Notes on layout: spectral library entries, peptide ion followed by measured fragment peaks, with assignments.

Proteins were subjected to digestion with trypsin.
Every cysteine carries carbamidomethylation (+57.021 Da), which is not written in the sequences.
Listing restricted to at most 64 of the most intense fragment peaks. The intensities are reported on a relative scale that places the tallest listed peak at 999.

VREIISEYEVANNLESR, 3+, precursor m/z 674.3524
86.09 | 500 <imm. L/I>
102.06 | 251
110.07 | 329
136.07 | 312
171.14 | 267
239.13 | 204
284.11 | 250
286.14 | 204
302.11 | 500
358.18 | 250 <y6-NH3^2>
372.17 | 204
391.19 | 312 <y3>
411.22 | 204
415.21 | 268
472.23 | 312
480.28 | 329 <b4-H2O>
567.29 | 222
585.30 | 250
611.40 | 375 <b5>
618.29 | 189
618.33 | 252
635.34 | 999
654.31 | 210
698.41 | 250 <b6>
732.38 | 313 <y6>
746.37 | 250
795.36 | 251
799.48 | 268
803.40 | 437 <y7>
803.44 | 624
827.45 | 408 <b7>
827.48 | 813
875.48 | 204
876.47 | 205
902.49 | 502
902.65 | 205
933.48 | 375
933.53 | 454
990.54 | 624 <b8>
1119.56 | 500 <b9>
1119.60 | 687
1194.62 | 190
1218.65 | 312 <b10>
1306.66 | 126
1382.11 | 125
1627.83 | 205
Confidence: 99%

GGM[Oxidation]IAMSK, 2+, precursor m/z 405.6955
60.67 | 49
61.53 | 67
70.07 | 144
73.03 | 56
84.05 | 95
84.08 | 376 <imm. K-NH3>
86.10 | 184 <imm. L/I>
86.83 | 50
87.06 | 126 <a2>
87.12 | 49
97.50 | 53
107.49 | 51
110.07 | 60
110.11 | 57
115.05 | 173 <b2>
120.08 | 884
124.04 | 68
128.86 | 52
129.10 | 628 <y1-H2O>
130.09 | 63 <y1-NH3>
147.11 | 502 <y1>
148.04 | 115
149.04 | 124
170.20 | 68
177.10 | 953
188.04 | 72
210.03 | 82
216.13 | 115 <y2-H2O>
219.62 | 55
223.06 | 398
233.13 | 187
234.15 | 923 <y2>
240.10 | 57
244.07 | 74 <b3-H2O>
262.09 | 538 <b3>
283.05 | 64
290.12 | 60 <internal AMS>
298.08 | 62
315.32 | 62
316.68 | 335 <y6-CH4SO^2>
345.19 | 123
348.68 | 73 <y6^2>
365.18 | 437 <y3>
382.21 | 71 <b5-CH4SO>
389.20 | 70
397.70 | 58
399.68 | 65
407.98 | 65
436.22 | 921 <y4>
549.31 | 111 <y5>
746.39 | 999
Confidence: 99%

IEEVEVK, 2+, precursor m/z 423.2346
69.07 | 65
72.08 | 28 <imm. V>
84.05 | 15 <imm. E-H2O>
84.08 | 17 <imm. K-NH3>
86.10 | 999 <imm. L/I>
88.04 | 15
102.06 | 29 <imm. E>
129.10 | 41 <y1-H2O>
130.09 | 19 <y1-NH3>
141.07 | 15
147.11 | 63 <y1>
157.13 | 74
158.09 | 25
183.11 | 15
185.13 | 18
197.13 | 14
201.12 | 13 <internal EV-CO>
211.11 | 14 <internal EV-H2O>
215.14 | 301 <a2>
228.17 | 12 <y2-H2O>
229.12 | 42 <internal EV>
241.08 | 10 <internal EE-H2O>
243.13 | 142 <b2>
246.18 | 139 <y2>
259.09 | 17 <internal EE>
340.15 | 39 <internal EEV-H2O>
357.21 | 32 <y3-H2O>
358.16 | 55 <internal EEV>
372.18 | 20 <b3>
375.22 | 28 <y3>
474.29 | 50 <y4>
487.21 | 21 <internal EEVE>
603.34 | 40 <y5>
Confidence: 99%

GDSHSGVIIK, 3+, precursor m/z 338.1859
72.08 | 256 <imm. V>
84.04 | 28
84.08 | 348 <imm. K-NH3>
86.10 | 999 <imm. L/I>
87.04 | 63
88.04 | 26 <imm. D>
89.06 | 214
100.08 | 29
101.06 | 411
101.07 | 78
107.07 | 29
110.07 | 206 <imm. H>
122.08 | 215
127.05 | 650
127.08 | 25
129.10 | 254 <y1-H2O>
129.82 | 37
130.09 | 321 <y1-NH3>
136.08 | 26
139.89 | 26
145.06 | 86 <a2>
147.11 | 551 <y1>
149.02 | 67
151.10 | 31
159.00 | 86
173.06 | 26 <b2>
177.01 | 172
182.95 | 28
185.16 | 32
187.14 | 29 <y3^2>
187.46 | 26
199.18 | 57
215.13 | 33
225.10 | 271 <internal SH>
239.09 | 54
260.20 | 255 <y2>
279.03 | 46
283.46 | 28
297.63 | 32
299.06 | 62
306.64 | 55
373.28 | 37 <y3>
420.75 | 310 <y8^2>
469.26 | 54 <y9-H2O^2>
583.24 | 33
616.40 | 243 <y6>
753.46 | 217 <y7>
815.03 | 32
1025.96 | 35
Confidence: 99%